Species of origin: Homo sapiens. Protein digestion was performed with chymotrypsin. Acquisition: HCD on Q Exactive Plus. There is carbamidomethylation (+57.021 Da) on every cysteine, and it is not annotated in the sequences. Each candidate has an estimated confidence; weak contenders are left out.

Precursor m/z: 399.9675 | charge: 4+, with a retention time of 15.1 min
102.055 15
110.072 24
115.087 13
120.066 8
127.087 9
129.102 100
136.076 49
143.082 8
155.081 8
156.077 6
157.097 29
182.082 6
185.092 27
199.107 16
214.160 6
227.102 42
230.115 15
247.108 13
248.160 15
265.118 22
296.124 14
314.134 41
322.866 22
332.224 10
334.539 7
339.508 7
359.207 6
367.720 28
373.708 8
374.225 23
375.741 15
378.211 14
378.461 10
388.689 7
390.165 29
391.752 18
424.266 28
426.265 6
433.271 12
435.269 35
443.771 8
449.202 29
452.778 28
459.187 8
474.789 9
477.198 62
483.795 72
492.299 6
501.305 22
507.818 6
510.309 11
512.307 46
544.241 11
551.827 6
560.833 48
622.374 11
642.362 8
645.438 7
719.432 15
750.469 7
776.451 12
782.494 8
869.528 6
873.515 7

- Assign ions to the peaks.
  y1-H2O 102.055 | Imm-H 110.072 | y1 120.066 | PG-CO internal 127.087 | Imm-Y 136.076 | PG internal 155.081 | a2 157.097 | b2 185.092 | PE-CO internal 199.107 | PE internal 227.102 | y2 248.160 | b3-H2O 296.124 | b3 314.134 | y8 3+ 322.866 | y10 3+ 374.225 | y13 4+ 378.211 | y13 4+ isotope 378.461 | PEY internal 390.165 | y6 2+ 391.752 | y7-H2O 2+ 426.265 | y7 2+ 435.269 | a4 449.202 | b4-H2O 459.187 | y8-H2O 2+ 474.789 | b4 477.198 | y8 2+ 483.795 | y9 2+ 512.307 | PEYPG internal 544.241 | y10-H2O 2+ 551.827 | y10 2+ 560.833 | y11 2+ 642.362 | y5 645.438 | PSHRIK internal 719.432 | y6 782.494 | y7 869.528

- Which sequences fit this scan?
  1) SPEYPGPSHRIKKT (confidence 0.99)